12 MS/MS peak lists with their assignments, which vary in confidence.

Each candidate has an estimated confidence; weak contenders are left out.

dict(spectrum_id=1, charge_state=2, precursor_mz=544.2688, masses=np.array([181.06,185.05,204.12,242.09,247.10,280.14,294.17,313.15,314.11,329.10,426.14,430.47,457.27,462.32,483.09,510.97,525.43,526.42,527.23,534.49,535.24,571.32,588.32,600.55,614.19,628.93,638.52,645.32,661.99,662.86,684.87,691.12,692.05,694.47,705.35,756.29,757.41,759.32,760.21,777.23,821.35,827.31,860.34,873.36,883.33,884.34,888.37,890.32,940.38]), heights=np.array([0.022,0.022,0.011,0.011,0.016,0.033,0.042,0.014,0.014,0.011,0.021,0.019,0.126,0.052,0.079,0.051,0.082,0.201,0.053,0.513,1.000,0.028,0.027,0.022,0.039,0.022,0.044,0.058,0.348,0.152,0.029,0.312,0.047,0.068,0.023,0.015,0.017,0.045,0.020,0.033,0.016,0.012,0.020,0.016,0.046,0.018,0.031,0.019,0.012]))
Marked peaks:
ion	m/z
y(1)	181.06
y(2)	294.17
b(4)-NH3	426.14
y(3)	457.27
b(5)-NH3	483.09
parent-H2O++	535.24
y(4)-NH3	571.32
y(4)	588.32
b(6)-NH3	614.19
y(5)	645.32
y(6)	759.32
y(6) M+1	760.21
b(7)-NH3	777.23
y(7)	888.37
Peptide: QAENGMYIR[+6.0201]
Chance of being right: 99%
Precursor mass error: +0.6 ppm
Source protein: Multifunctional protein CAD (CAD, P27708)
Residues: 2206-2214

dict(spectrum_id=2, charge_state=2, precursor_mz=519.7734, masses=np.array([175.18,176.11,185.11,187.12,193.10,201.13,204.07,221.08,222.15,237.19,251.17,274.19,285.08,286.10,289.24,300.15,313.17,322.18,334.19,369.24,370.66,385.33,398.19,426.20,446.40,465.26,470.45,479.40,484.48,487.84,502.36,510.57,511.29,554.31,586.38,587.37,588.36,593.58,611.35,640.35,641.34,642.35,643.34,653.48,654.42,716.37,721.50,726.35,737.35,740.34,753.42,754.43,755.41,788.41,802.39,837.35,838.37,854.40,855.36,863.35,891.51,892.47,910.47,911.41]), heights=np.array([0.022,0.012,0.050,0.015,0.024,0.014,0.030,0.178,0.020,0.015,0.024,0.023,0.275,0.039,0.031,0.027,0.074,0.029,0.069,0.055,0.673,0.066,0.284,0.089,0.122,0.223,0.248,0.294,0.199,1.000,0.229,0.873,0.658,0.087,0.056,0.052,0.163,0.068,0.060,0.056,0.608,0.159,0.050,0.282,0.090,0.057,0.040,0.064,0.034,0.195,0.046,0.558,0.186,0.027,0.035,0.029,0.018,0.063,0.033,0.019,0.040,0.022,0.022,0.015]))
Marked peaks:
ion	m/z
y(1)	185.11
b(2)	285.08
y(2)	313.17
b(3)	398.19
y(3)	426.20
y(7)++	446.40
parent-H2O++	510.57
y(4)	554.31
y(5)	641.34
y(5) M+1	642.35
b(6)	726.35
y(6)-NH3	737.35
y(6)	754.43
y(6) M+1	755.41
b(7)-NH3	837.35
b(7)-NH3 M+1	838.37
b(7)	854.40
b(7) M+1	855.36
y(7)	891.51
y(7) M+1	892.47
Peptide: M[+15.9949]HLSQIQR[+10.0083]
Chance of being right: 99%
Precursor mass error: +0.7 ppm
Source protein: Eukaryotic translation initiation factor 3 subunit A (EIF3A, Q14152)
Residues: 203-210

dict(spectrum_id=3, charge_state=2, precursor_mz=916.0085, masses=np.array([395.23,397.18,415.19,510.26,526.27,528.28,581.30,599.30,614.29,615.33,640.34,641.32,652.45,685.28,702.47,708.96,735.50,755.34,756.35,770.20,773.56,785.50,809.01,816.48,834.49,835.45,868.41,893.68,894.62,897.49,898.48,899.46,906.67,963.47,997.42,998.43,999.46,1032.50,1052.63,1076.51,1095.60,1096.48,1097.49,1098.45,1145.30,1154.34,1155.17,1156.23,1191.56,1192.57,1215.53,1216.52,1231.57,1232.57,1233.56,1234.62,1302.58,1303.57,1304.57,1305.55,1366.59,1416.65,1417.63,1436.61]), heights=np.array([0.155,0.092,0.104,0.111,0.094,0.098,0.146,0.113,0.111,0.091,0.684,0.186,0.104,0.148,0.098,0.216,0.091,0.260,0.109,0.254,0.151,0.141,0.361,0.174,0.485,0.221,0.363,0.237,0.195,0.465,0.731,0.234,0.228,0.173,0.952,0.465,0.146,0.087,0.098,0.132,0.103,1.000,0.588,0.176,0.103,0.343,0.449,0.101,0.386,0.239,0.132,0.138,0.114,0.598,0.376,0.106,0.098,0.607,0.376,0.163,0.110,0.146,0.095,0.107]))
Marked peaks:
ion	m/z
y(3)	395.23
b(4)-H2O	397.18
b(4)	415.19
b(5)-H2O	510.26
y(4)	526.27
b(5)	528.28
b(6)-H2O	581.30
b(6)	599.30
y(5)	640.34
y(5) M+1	641.32
y(11)++	652.45
y(12)++	708.96
b(7)	735.50
y(6)	755.34
y(6) M+1	756.35
y(13)++	773.56
y(14)++	809.01
b(8)-H2O	816.48
b(8)	834.49
b(8) M+1	835.45
y(7)	868.41
b(9)	963.47
y(8)	997.42
y(8) M+1	998.43
b(10)	1076.51
y(9)	1096.48
y(9) M+1	1097.49
b(11)	1191.56
b(11) M+1	1192.57
y(10)	1232.57
y(10) M+1	1233.56
y(11)	1303.57
y(11) M+1	1304.57
y(12)	1416.65
y(12) M+1	1417.63
b(13)	1436.61
Peptide: TLAEIAK[+8.0142]VELDNMPLR[+10.0083]
Chance of being right: 99%
Precursor mass error: -0.8 ppm
Source protein: Non-POU domain-containing octamer-binding protein (NONO, Q15233)
Residues: 120-135

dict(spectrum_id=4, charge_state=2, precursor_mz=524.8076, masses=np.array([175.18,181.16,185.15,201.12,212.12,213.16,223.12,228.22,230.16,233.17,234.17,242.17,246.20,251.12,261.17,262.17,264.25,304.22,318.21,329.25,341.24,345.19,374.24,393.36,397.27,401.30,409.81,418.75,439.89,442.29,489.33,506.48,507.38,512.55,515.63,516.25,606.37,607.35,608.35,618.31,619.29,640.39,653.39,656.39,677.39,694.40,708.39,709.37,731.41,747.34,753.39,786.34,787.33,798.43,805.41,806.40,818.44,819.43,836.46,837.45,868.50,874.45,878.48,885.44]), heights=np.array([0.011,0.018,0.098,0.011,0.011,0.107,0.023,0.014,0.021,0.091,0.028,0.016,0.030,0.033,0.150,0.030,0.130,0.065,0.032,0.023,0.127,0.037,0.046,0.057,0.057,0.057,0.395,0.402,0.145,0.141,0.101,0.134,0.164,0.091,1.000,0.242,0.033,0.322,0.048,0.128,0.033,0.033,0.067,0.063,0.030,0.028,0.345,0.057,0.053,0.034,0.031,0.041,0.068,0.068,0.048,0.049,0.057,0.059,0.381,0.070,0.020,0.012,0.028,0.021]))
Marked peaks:
ion	m/z
y(1)	181.16
a(2)	185.15
b(2)	213.16
y(5)++	304.22
b(3)	341.24
y(3)	397.27
y(7)-H2O++	409.81
y(7)++	418.75
b(4)	442.29
parent-H2O++	515.63
y(5)	607.35
y(5) M+1	608.35
y(6)	708.39
y(6) M+1	709.37
b(7)	753.39
y(7)-H2O	818.44
y(7)-NH3	819.43
y(7)	836.46
y(7) M+1	837.45
b(8)	868.50
Peptide: LVQTPLTDR[+6.0201]
Chance of being right: 99%
Precursor mass error: -1.3 ppm
Source protein: Cytoplasmic dynein 1 heavy chain 1 (DYNC1H1, Q14204)
Residues: 1879-1887

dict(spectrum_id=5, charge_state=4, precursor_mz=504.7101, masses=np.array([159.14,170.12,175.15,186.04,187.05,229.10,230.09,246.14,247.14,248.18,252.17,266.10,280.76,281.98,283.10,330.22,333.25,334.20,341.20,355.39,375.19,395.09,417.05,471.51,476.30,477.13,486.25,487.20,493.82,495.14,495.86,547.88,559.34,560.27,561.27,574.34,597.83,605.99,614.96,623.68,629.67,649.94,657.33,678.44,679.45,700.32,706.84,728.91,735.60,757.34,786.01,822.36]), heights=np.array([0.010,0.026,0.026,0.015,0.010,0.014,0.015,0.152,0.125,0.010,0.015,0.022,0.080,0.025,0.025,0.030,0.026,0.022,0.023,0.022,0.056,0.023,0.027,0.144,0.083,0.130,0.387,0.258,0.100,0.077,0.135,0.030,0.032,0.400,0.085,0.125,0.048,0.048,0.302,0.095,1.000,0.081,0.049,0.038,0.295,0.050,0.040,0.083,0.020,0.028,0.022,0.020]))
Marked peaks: nothing assigned
Peptide: no reliable match

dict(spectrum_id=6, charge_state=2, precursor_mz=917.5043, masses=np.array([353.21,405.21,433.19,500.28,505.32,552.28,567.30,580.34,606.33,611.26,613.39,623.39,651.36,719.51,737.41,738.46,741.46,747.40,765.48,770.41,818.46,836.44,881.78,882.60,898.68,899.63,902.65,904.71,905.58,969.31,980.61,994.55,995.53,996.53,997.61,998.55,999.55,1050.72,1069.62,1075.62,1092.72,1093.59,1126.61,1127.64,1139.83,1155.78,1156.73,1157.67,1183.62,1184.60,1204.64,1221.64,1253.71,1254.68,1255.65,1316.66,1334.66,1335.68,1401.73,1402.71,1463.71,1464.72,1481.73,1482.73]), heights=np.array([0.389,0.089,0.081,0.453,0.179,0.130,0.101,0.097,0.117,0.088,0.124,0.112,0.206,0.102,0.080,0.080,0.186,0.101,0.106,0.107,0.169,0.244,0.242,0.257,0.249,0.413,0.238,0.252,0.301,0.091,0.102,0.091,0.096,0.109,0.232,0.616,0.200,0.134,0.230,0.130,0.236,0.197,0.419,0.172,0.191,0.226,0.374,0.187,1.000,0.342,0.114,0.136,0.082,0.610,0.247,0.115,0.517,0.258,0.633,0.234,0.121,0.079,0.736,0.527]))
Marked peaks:
ion	m/z
y(3)	353.21
a(4)	405.21
b(4)	433.19
y(4)	500.28
a(5)	552.28
b(5)	580.34
y(5)	613.39
a(6)	623.39
b(6)	651.36
a(8)	737.41
y(6)	741.46
b(8)-H2O	747.40
b(8)	765.48
b(9)-H2O	818.46
b(9)	836.44
y(9)	998.55
y(9) M+1	999.55
y(10)	1069.62
b(12)-H2O	1075.62
y(11)	1126.61
y(11) M+1	1127.64
y(12)	1183.62
y(12) M+1	1184.60
b(13)-NH3	1204.64
b(13)	1221.64
y(13)	1254.68
y(13) M+1	1255.65
b(14)-H2O	1316.66
b(14)	1334.66
b(14) M+1	1335.68
y(14)	1401.73
y(14) M+1	1402.71
b(15)-H2O	1463.71
b(15)	1481.73
b(15) M+1	1482.73
Peptide: YGLVFAGGASGLQIFPTK[+8.0142]
Chance of being right: 99%
Precursor mass error: +1.3 ppm
Source protein: Nuclear pore complex protein Nup214 (NUP214, P35658)
Residues: 48-65

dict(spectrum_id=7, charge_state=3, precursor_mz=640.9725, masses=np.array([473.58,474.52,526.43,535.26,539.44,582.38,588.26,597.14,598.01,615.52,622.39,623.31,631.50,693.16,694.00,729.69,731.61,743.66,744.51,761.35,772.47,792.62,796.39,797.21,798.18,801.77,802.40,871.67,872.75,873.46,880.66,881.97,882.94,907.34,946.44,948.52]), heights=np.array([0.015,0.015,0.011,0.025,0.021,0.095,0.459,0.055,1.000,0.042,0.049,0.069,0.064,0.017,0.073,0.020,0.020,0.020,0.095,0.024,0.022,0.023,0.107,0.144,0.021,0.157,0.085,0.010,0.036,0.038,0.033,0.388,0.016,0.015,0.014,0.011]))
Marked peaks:
ion	m/z
b(5)	535.26
y(15)-H2O+++	582.38
y(15)+++	588.26
y(12)++	694.00
y(13)++	744.51
y(7)	772.47
y(14)++	801.77
y(15)++	881.97
Peptide: SAC[+57.0215]DTVDTWLDDTAK[+4.0251]GR[+6.0201]
Chance of being right: 75%

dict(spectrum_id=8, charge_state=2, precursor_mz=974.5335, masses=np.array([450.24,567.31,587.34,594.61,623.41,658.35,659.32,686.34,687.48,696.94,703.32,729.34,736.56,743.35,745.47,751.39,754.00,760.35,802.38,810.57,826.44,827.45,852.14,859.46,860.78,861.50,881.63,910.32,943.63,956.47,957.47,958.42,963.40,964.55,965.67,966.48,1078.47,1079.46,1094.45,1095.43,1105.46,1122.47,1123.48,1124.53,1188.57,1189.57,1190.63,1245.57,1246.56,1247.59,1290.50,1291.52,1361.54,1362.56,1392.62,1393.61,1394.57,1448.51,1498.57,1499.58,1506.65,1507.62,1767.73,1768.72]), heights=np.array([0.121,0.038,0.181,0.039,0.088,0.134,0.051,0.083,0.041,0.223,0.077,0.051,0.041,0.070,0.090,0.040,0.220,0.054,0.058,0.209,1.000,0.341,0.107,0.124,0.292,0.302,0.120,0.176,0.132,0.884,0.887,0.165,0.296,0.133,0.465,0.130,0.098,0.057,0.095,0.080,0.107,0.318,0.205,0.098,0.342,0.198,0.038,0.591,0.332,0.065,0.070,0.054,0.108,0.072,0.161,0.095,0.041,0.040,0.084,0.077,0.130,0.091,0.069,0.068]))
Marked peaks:
ion	m/z
y(4)	450.24
y(5)	587.34
y(11)++	594.61
y(12)++	623.41
y(6)	658.35
y(6) M+1	659.32
b(6)-NH3	686.34
b(6)-NH3 M+1	687.48
y(13)++	696.94
b(6)	703.32
y(7)	729.34
b(7)-NH3	743.35
y(14)++	754.00
b(7)	760.35
y(15)++	810.57
y(8)	826.44
y(8) M+1	827.45
y(16)++	860.78
a(9)	957.47
y(9)	963.40
y(9) M+1	964.55
parent-H2O++	965.67
a(10)	1094.45
b(10)-NH3	1105.46
b(10)	1122.47
b(10) M+1	1123.48
y(11)	1188.57
y(11) M+1	1189.57
y(12)	1245.57
y(12) M+1	1246.56
b(12)	1290.50
b(12) M+1	1291.52
b(13)	1361.54
b(13) M+1	1362.56
y(13)	1392.62
y(13) M+1	1393.61
b(14)	1498.57
b(14) M+1	1499.58
y(14)	1506.65
y(14) M+1	1507.62
b(17)	1767.73
b(17) M+1	1768.72
Peptide: NITLNFGPQHPAAHGVLR[+6.0201]
Chance of being right: 99%
Precursor mass error: -0.5 ppm
Source protein: NADH dehydrogenase [ubiquinone] iron-sulfur protein 2, mitochondrial (NDUFS2, O75306)
Residues: 79-96

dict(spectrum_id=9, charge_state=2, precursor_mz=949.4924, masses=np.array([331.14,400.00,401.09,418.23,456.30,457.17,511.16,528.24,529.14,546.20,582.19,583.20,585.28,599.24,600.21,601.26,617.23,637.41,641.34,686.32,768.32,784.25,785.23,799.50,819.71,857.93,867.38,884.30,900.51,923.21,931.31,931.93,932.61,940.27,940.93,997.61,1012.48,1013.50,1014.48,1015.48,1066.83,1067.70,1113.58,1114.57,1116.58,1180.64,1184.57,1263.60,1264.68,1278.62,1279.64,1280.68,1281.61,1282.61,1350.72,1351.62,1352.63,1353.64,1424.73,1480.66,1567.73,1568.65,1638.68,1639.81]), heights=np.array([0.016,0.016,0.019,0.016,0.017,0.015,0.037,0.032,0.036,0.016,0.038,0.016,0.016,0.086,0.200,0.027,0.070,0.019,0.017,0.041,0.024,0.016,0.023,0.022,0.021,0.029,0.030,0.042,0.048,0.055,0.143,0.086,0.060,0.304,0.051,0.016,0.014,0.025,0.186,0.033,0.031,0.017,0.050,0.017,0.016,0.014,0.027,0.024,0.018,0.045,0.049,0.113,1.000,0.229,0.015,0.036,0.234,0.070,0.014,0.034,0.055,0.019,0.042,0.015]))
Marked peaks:
ion	m/z
b(4)-NH3	401.09
b(5)-H2O	528.24
b(5)-NH3	529.14
b(5)	546.20
y(5)	585.28
b(6)-H2O	599.24
b(6)-NH3	600.21
b(6)-NH3 M+1	601.26
b(6)	617.23
y(6)	686.32
b(8)-NH3	768.32
b(8)	785.23
y(7)	799.50
b(9)-NH3	867.38
b(9)	884.30
y(8)	900.51
parent-H2O++	940.27
y(9)	1014.48
y(9) M+1	1015.48
y(10)	1113.58
y(10) M+1	1114.57
y(12)-H2O	1263.60
y(12)	1281.61
y(12) M+1	1282.61
y(13)	1352.63
y(13) M+1	1353.64
y(14)	1480.66
y(15)	1567.73
y(15) M+1	1568.65
y(16)	1638.68
y(16) M+1	1639.81
Peptide: QMASQAPAVNTLTESTLK[+8.0142]
Chance of being right: 99%
Precursor mass error: -0.2 ppm
Source protein: Nuclear pore complex protein Nup214 (NUP214, P35658)
Residues: 1100-1117

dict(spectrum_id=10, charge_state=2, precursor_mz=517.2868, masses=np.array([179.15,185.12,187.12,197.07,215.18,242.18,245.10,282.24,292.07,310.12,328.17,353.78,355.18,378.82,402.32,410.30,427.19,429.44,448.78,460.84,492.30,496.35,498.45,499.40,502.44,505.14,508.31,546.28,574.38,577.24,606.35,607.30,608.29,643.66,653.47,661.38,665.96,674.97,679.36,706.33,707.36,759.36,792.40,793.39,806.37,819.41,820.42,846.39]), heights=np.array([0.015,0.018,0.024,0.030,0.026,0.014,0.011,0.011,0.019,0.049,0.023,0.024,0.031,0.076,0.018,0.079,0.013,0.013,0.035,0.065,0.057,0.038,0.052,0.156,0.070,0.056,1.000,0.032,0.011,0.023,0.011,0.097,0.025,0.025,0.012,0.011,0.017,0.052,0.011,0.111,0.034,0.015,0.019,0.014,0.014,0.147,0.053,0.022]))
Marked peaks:
ion	m/z
b(3)	355.18
y(3)-NH3	410.30
y(7)++	460.84
b(4)	492.30
parent-H2O++	508.31
b(5)	607.30
b(5) M+1	608.29
Peptide: LLQHDLER[+10.0083]
Chance of being right: 95%
Precursor mass error: -0.1 ppm
Source protein: Leucine-rich repeat-containing protein 49 (LRRC49, Q8IUZ0)
Residues: 51-58

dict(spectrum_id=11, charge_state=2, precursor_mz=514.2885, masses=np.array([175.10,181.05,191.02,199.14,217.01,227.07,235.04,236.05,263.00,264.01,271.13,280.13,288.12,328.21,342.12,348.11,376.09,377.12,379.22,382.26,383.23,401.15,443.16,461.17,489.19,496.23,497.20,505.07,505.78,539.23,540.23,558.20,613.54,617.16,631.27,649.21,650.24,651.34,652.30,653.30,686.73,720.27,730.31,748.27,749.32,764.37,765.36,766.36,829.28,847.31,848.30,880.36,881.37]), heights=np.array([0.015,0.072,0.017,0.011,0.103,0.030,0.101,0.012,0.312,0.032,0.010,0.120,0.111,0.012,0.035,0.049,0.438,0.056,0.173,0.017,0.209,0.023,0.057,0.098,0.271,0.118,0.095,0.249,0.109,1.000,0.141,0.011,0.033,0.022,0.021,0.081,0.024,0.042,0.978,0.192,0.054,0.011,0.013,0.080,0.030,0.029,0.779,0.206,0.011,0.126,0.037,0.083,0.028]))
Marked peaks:
ion	m/z
y(1)	181.05
a(2)	235.04
b(2)	263.00
y(2)	280.13
a(3)	348.11
b(3)	376.09
b(3) M+1	377.12
y(3)	379.22
y(6)++	383.23
a(4)	461.17
b(4)	489.19
parent-H2O++	505.07
y(4)	539.23
y(4) M+1	540.23
b(5)-H2O	631.27
b(5)	649.21
b(5) M+1	650.24
y(5)	652.30
y(5) M+1	653.30
b(6)-H2O	730.31
b(6)	748.27
b(6) M+1	749.32
y(6)	765.36
y(6) M+1	766.36
b(7)	847.31
b(7) M+1	848.30
y(7)	880.36
y(7) M+1	881.37
Peptide: FDILC[+57.0215]VVR[+6.0201]
Chance of being right: 99%
Precursor mass error: -0.3 ppm
Source protein: DNA replication licensing factor MCM2 (MCM2, P49736)
Residues: 657-664

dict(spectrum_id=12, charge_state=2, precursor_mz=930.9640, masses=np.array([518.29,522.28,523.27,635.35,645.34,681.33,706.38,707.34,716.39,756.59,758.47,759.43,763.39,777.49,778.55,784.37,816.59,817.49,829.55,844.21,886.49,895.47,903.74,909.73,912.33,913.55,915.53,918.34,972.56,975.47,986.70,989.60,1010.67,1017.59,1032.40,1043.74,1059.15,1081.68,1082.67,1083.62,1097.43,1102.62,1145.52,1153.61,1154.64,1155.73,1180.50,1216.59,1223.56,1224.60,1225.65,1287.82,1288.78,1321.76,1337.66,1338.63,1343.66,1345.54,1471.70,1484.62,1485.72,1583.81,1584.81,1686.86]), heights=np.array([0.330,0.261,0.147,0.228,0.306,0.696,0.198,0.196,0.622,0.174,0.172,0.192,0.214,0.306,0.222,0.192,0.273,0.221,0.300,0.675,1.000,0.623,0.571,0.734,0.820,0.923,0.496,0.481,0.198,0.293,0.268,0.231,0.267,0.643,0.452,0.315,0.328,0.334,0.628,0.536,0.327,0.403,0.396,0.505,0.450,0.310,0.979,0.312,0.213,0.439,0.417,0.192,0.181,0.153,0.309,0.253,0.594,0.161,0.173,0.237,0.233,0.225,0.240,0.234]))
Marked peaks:
ion	m/z
b(4)	518.29
y(5)	645.34
b(5)	681.33
y(6)	716.39
y(7)	829.55
y(8)	886.49
b(7)	975.47
y(9)	1017.59
b(8)	1032.40
b(9)	1145.52
y(10)	1180.50
b(10)	1216.59
y(11)	1343.66
b(11)	1345.54
y(12)	1471.70
y(13)	1584.81
b(14)	1686.86
Peptide: [+26.0157]-YSLQYYMGLAEELVR
Chance of being right: 90%
Precursor mass error: +0.4 ppm
Source protein: Pyruvate carboxylase, mitochondrial (PC, P11498)
Residues: 718-732

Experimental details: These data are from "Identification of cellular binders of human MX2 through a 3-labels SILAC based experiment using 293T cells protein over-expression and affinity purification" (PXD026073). The specimen is from Homo sapiens. The study searches for cellular proteins that bind the interferon-induced antiviral protein MX2 in human 293T cells. Tagged MX2, MX1, the MX2 R11-13A mutant, GFP or GFP fused to the MX2 amino-terminal domain, or empty vector were over-expressed in cells labelled by 3-plex SILAC, affinity purified, pooled and compared by binding protein ratios. SILAC-labelled 293T cells transfected with tagged constructs; streptavidin affinity purification; pooled samples on SDS-PAGE, in-gel trypsin digestion; nanoLC C18 reversed phase, Orbitrap Velos Pro, data-dependent Top20 CID. Proteins were cut into peptides with trypsin. Acquisition was done on LTQ Orbitrap Velos. Fragment m/z values are accurate only to about 0.5.